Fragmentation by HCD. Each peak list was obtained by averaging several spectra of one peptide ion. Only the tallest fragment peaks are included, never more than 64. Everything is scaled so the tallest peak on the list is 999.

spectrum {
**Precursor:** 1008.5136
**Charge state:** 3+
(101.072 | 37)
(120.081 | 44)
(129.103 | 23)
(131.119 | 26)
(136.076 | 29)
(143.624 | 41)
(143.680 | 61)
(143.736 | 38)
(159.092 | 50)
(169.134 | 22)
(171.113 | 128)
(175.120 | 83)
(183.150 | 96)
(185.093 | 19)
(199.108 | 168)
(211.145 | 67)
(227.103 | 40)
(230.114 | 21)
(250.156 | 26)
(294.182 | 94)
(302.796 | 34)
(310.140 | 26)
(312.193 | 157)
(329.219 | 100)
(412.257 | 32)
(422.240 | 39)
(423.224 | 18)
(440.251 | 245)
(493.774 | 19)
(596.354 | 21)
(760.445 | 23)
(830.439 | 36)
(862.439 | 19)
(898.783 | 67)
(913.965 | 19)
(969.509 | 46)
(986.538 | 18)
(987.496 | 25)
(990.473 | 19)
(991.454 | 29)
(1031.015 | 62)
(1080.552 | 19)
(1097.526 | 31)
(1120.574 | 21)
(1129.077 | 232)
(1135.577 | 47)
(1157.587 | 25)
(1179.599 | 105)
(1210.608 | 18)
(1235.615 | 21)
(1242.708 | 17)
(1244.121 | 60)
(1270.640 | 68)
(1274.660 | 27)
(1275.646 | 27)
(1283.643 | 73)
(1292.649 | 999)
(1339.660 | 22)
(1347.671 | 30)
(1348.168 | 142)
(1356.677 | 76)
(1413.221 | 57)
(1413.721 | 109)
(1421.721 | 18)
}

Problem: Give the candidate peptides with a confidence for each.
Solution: TPIQPETPVSFTTWFGTFPETSQLRR [99%]

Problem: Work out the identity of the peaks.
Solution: 101.072 is imm(Q), 120.081 is imm(F), 159.092 is imm(W), 171.113 is a2, 175.120 is y1, 183.150 is int. PI-CO, 199.108 is b2, 211.145 is int. PI, 227.103 is int. PE, 294.182 is b3-H2O, 312.193 is b3, 412.257 is a4, 422.240 is b4-H2O, 423.224 is b4-NH3, 440.251 is b4, 493.774 is y8++, 760.445 is y6, 913.965 is y15++, 969.509 is y8-NH3, 986.538 is y8, 987.496 is y16++, 1031.015 is y17++, 1080.552 is y18++, 1129.077 is y19++, 1179.599 is y20++, 1235.615 is y21-NH3++, 1244.121 is y21++, 1274.660 is y11-NH3, 1275.646 is y11-NH3 M+1, 1283.643 is y22-H2O++, 1292.649 is y22++, 1347.671 is y23-H2O++, 1348.168 is y23-NH3++, 1356.677 is y23++, 1413.221 is y24++, 1413.721 is y24++ M+1, 1421.721 is y12-NH3

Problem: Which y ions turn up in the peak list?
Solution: y1, y6, y8, y15, y16, y17, y18, y19, y20, y21, y22, y23 and y24.

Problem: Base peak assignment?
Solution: That's y22++ at m/z 1292.649, in other words the last 22 residues (PETPVSFTTWFGTFPETSQLRR), charge 2+.

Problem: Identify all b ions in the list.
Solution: b2, b3 and b4.